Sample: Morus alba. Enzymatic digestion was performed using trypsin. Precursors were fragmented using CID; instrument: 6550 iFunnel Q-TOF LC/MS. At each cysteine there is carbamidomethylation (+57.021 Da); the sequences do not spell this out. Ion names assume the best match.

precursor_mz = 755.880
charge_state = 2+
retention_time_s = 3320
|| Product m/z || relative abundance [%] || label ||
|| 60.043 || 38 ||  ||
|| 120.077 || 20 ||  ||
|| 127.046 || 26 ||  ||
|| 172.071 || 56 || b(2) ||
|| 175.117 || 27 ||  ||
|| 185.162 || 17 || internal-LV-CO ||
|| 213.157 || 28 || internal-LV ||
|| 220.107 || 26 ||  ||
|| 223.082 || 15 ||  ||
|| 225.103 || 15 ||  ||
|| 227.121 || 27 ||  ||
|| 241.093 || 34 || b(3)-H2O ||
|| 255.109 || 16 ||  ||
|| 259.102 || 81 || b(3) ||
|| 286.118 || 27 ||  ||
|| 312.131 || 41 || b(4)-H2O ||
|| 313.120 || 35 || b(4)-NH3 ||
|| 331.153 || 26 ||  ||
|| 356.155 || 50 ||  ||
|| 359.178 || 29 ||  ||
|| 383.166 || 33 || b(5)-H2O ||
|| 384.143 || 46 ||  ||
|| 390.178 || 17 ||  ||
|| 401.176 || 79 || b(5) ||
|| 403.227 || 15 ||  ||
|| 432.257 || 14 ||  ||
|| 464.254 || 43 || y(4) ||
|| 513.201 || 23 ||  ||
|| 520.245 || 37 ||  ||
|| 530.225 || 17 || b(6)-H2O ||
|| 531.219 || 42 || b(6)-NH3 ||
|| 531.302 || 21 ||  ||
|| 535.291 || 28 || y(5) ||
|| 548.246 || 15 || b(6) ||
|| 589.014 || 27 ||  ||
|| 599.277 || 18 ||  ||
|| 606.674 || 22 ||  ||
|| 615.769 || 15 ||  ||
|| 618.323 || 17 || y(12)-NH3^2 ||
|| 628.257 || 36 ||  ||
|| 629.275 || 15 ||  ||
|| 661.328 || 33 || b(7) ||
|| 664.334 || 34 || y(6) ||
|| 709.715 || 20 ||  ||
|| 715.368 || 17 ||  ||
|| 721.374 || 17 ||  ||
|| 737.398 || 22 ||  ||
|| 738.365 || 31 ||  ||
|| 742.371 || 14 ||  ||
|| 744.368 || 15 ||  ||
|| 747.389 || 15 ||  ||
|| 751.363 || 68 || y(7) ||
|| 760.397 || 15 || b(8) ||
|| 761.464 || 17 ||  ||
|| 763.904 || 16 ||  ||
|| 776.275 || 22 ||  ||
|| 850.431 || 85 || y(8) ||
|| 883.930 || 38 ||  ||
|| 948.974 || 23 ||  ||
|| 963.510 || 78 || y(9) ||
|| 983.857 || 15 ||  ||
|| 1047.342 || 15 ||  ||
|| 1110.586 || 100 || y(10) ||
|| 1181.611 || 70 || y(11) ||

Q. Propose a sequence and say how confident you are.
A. GNSAAFLVSEAGPYK (confidence 0.99)

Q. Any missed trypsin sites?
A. Zero missed sites.

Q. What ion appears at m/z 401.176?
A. That's b(5) at m/z 401.176, in other words the first 5 residues (GNSAA), charge 1+.